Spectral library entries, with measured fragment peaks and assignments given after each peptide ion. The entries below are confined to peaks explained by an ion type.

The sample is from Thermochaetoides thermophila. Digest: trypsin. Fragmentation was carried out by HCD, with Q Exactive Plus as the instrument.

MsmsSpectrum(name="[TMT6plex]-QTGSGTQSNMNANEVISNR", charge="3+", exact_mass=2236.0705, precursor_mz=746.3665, peaks=[(101.071, 10, "Imm-Q"), (104.053, 15, "Imm-M"), (158.092, 10, "y1-17"), (175.119, 29, "y1"), (186.087, 11, "internal NA"), (202.083, 15, "internal SN"), (230.170, 26, "intact tag"), (244.093, 13, "internal NE"), (246.091, 10, "internal NM"), (272.135, 11, "y2-17"), (289.162, 13, "y2"), (358.229, 29, "b1"), (359.168, 14, "y3-17"), (376.194, 86, "y3"), (459.277, 23, "b2"), (489.279, 72, "y4"), (516.299, 33, "b3"), (588.348, 59, "y5"), (603.331, 59, "b4"), (660.352, 72, "b5"), (699.381, 10, "y6-18"), (717.388, 42, "y6"), (733.403, 24, "a6"), (743.391, 40, "b6-18"), (761.401, 90, "b6"), (814.413, 16, "y7-17"), (831.434, 80, "y7"), (861.462, 13, "a7"), (871.446, 12, "b7-18"), (885.449, 10, "y8-17"), (889.459, 71, "b7"), (902.470, 73, "y8"), (958.481, 21, "b8-18"), (976.492, 29, "b8"), (999.489, 26, "y9-17"), (1016.514, 100, "y9"), (1073.512, 10, "b9-17"), (1090.535, 47, "b9"), (1147.553, 32, "y10"), (1221.571, 11, "b10"), (1261.596, 20, "y11"), (1331.598, 10, "y12-17"), (1348.632, 16, "y12")])
Reliability: very high, 99%

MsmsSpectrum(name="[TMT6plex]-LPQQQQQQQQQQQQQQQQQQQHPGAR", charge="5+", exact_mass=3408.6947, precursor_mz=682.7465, peaks=[(101.071, 14, "Imm-Q"), (110.071, 10, "Imm-H"), (175.119, 14, "y1"), (226.119, 11, "internal PQ"), (230.170, 21, "intact tag"), (257.125, 53, "internal QQ"), (303.177, 7, "y3"), (315.259, 11, "a1"), (343.254, 79, "b1"), (383.204, 7, "y4-17"), (385.183, 28, "internal QQQ"), (400.230, 100, "y4"), (440.307, 7, "b2"), (513.242, 13, "internal QQQQ"), (537.290, 26, "y5"), (540.371, 8, "a3"), (568.366, 68, "b3"), (580.784, 8, "y10-17(2+)"), (644.813, 11, "y11-17(2+)"), (665.350, 17, "y6"), (668.429, 8, "a4"), (696.425, 39, "b4"), (708.845, 12, "y12-17(2+)"), (772.872, 8, "y13-17(2+)"), (793.408, 19, "y7"), (824.484, 21, "b5"), (836.901, 8, "y14-17(2+)"), (921.467, 16, "y8"), (952.545, 11, "b6"), (1049.527, 13, "y9"), (1080.607, 7, "b7"), (1177.584, 11, "y10")])
Reliability: very high, 99%

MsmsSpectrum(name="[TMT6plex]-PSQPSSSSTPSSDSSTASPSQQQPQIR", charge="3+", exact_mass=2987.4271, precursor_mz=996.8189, peaks=[(157.097, 8, "internal PS-28"), (175.119, 19, "y1"), (185.092, 14, "internal PS"), (226.118, 7, "internal QP"), (230.170, 19, "intact tag"), (257.124, 6, "internal QQ"), (387.151, 18, "internal PSSD"), (414.254, 7, "b2"), (474.182, 13, "internal PSSDS"), (496.290, 10, "y4-17"), (513.315, 74, "y4"), (541.294, 13, "y9(2+)"), (542.314, 44, "b3"), (569.269, 7, "internal PSQQQ"), (641.374, 16, "y5"), (726.399, 15, "b5"), (769.432, 20, "y6"), (813.429, 10, "b6"), (897.492, 5, "y7"), (900.465, 19, "b7"), (969.486, 13, "b8-18"), (984.523, 20, "y8"), (987.498, 26, "b8"), (1060.548, 19, "a9"), (1064.546, 8, "y9-17"), (1070.534, 20, "b9-18"), (1081.575, 100, "y9"), (1088.543, 93, "b9"), (1168.607, 58, "y10"), (1239.648, 22, "y11"), (1272.631, 11, "b11"), (1340.698, 8, "y12"), (1341.690, 10, "y12 M+1"), (1474.686, 6, "b13"), (1475.694, 7, "b13 M+1")])
Reliability: very high, 99%